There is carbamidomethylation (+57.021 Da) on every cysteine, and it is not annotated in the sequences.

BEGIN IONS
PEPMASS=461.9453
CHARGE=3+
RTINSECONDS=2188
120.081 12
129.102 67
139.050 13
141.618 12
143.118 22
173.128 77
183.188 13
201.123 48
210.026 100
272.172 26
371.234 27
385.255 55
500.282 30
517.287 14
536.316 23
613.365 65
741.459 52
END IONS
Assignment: LSLTDIKIDIPR
Confidence: firm, 99%
Other possibilities: none in contention
Modified residues: none | Monoisotopic mass: 1382.8133 Da | Precursor mass error: +0.5 ppm | Explained intensity: 58% | Bonds covered: 6 of 11 | Observed mass: 1382.814 Da | Stretches of unproven order: L1-S2, L3-I6, P11-R12
Annotated peaks:
- a2, 173.128
- b2, 201.123
- y2, 272.172
- y6++, 371.234
- y3, 385.255
- y4, 500.282
- y5, 613.365
- y6, 741.459

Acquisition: The sample originates from Musa AAB Group. Lyophilized fruit pulp; phenol extraction with ammonium acetate precipitation; 20 µg protein trypsin digested, C18 spin column cleanup; Ultimate 3000 UPLC with Q Exactive Orbitrap; label-free quantification in Progenesis with Mascot search. Sample conditions: material: fruit pulp; extract: phenol extraction, ammonium acetate precipitation, tryptic digest. The digestion used trypsin. The spectra were recorded on Q Exactive.